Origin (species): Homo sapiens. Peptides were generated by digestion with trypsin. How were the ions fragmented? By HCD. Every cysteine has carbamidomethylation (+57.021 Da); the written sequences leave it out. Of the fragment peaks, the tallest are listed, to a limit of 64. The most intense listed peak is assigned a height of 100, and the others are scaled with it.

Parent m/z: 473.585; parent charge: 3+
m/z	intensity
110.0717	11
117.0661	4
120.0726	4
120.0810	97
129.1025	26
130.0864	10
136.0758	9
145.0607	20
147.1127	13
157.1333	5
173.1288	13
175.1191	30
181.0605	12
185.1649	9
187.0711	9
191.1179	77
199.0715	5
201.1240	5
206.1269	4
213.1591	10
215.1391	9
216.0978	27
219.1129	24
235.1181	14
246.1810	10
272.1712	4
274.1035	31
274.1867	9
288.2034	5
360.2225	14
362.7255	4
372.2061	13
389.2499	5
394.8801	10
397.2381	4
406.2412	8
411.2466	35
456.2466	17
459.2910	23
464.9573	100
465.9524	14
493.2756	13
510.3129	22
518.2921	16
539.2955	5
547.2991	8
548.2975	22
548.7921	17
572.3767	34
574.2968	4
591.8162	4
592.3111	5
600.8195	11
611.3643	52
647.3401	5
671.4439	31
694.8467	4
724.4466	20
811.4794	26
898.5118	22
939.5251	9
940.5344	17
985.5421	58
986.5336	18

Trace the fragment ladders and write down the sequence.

The precursor has m/z 473.585 and charge 3+, which gives a neutral mass of 1417.733 Da.

y-ion ladder, read starting at the C-terminus, from H2O plus a proton (19.018):
y1 175.1191: +156.1013 = R
y2 274.1867: +99.0676 = V
y3 411.2466: +137.0599 = H
y4 510.3129: +99.0663 = V
y5 611.3643: +101.0514 = T
y6 724.4466: +113.0823 = L/I
y7 811.4794: +87.0328 = S
y8 898.5118: +87.0324 = S
y9 985.5421: +87.0303 = S
Whole peptide (MH+) minus the last y ion: 433.20 = a gap that this step does not resolve

What the steps support is <433.20>SSSLTVHVR; they leave the rest open. Each L may be isoleucine.

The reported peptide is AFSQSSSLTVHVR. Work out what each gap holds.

- AFSQ: calculated 433.196, observed 433.20
Its calculated mass is 1417.731 Da, and the precursor gives 1417.733.

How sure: 99%
Labelled peaks:
immonium H	110.0717
immonium F	120.0810
int SL-CO	173.1288
y1	175.1191
a2	191.1179
int SL	201.1240
y3++	206.1269
int LT	215.1391
int SQ	216.0978
b2	219.1129
y2	274.1867
y6++	362.7255
y7-H2O++	397.2381
y7++	406.2412
y3	411.2466
y9++	493.2756
y4	510.3129
y10-H2O++	548.2975
y10-NH3++	548.7921
y11-H2O++	591.8162
y11-NH3++	592.3111
y11++	600.8195
y5	611.3643
y6	724.4466
y7	811.4794
y8	898.5118
y9	985.5421